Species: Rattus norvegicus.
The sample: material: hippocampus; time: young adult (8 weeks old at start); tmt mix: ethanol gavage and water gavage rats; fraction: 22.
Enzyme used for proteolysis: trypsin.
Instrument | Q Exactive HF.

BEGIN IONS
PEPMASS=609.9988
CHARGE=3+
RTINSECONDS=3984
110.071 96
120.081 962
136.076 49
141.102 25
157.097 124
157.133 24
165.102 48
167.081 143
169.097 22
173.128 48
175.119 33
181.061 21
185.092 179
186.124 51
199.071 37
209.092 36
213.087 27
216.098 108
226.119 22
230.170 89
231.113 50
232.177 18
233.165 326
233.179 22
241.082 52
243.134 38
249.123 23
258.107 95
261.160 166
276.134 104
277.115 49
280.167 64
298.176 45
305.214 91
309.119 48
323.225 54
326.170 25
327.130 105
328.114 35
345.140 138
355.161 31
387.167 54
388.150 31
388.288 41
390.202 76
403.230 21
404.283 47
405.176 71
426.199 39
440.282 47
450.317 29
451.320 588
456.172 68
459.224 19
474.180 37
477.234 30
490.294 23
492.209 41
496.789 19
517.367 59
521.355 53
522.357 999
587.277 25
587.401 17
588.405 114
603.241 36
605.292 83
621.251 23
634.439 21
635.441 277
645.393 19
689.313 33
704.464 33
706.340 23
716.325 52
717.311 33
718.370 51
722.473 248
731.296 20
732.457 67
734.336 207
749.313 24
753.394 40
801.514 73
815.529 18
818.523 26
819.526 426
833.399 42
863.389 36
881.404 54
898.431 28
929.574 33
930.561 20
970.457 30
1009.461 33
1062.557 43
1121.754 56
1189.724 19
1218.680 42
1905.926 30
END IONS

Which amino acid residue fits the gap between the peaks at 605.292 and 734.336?
A residue mass of 129.043, that of glutamate (E), matches the observed gap of 129.044.

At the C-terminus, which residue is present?
Lysine [K].

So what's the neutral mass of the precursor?
1826.975 Da, from (m/z − 1.00728) × 3.

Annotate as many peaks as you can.
y1+ +K(tmtpro) (451.32); y2+ +A (522.36); y3+ +I (635.44); y4+ +S (722.47); y5+ +P (819.53); b2+ +FL (261.16); b3+ +E (390.20); b4+ +S (477.23); b5+ +Q (605.29); b6+ +E (734.34); b7+ +F (881.40); b8+ +Q (1009.46); y4-H2O+ (704.46); y5-H2O+ (801.51); y6-H2O+ (929.57); y6-NH3+ (930.56); b4-H2O+ (459.22); b5-H2O+ (587.28); b6-H2O+ (716.33); b6-NH3+ (717.31); b7-H2O+ (863.39); a2+ (233.17); a6+ (706.34); PS-CO internal (157.10); PS-H2O internal (167.08); PS internal (185.09); SQ internal (216.10); QP internal (226.12); LE internal (243.13); QE internal (258.11); FQ internal (276.13); PSI-H2O internal (280.17); PSI internal (298.18); ESQ-H2O internal (327.13); ESQ internal (345.14); QEF-H2O internal (387.17); QEF internal (405.18); ESQE internal (474.18); SQEF internal (492.21); immonium F (120.08); whole tag (305.21)

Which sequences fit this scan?
FLESQEFQPSIAK(tmtpro) 99%